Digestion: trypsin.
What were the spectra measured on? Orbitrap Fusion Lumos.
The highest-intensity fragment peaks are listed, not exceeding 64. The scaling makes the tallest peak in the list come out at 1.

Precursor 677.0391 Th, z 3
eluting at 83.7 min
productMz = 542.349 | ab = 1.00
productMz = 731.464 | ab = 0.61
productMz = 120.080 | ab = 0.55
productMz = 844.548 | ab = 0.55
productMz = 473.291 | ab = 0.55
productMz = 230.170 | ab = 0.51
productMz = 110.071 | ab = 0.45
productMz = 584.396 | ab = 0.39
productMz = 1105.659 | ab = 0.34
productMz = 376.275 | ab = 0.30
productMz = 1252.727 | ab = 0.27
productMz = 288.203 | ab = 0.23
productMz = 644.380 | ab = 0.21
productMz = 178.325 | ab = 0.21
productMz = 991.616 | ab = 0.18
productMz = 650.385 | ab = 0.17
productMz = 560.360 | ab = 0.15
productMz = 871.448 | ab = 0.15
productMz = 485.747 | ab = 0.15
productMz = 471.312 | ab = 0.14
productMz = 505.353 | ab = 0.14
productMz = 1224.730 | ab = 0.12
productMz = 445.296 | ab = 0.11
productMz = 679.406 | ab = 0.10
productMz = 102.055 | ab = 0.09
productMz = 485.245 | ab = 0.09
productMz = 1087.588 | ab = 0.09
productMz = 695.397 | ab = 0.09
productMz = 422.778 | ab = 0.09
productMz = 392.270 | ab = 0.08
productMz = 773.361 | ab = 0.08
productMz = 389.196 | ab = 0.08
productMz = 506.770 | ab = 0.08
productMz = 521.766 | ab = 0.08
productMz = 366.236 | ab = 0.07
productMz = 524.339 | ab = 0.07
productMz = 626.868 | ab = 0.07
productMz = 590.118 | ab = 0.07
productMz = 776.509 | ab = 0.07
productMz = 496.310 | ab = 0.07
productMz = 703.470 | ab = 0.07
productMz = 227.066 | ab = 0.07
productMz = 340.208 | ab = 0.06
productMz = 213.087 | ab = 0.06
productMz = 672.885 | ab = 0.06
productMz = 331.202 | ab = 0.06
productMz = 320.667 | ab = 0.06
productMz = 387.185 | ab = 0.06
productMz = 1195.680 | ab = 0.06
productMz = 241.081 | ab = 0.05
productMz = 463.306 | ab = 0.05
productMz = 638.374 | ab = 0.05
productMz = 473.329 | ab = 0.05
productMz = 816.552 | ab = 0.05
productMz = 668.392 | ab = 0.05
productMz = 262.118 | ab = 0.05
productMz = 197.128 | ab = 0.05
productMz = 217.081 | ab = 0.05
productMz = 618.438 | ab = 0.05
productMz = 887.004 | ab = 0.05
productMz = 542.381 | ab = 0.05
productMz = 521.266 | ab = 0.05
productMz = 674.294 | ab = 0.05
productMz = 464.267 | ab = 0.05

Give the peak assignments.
{"y3-H3PO4+": 542.349, "b5+": 731.464, "immonium F": 120.080, "b6+": 844.548, "cleaved tag": 230.170, "immonium H": 110.071, "b4+": 584.396, "b8+": 1105.659, "y1+": 376.275, "b9+": 1252.727, "p-H3PO4+++": 644.380, "b7+": 991.616, "b3+": 471.312, "a9+": 1224.730, "y2-H3PO4+": 445.296, "y4-H3PO4+": 679.406, "y7-H3PO4+": 1087.588, "b10++": 695.397, "y4++": 389.196, "a5+": 703.470, "y4-H3PO4++": 340.208, "y3++": 320.667, "a6+": 816.552, "int. FN": 262.118}

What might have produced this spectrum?
(tmt)-AGLLFIFNFHPS(ph)K(tmt), 99%

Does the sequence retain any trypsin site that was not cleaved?
Count: 0.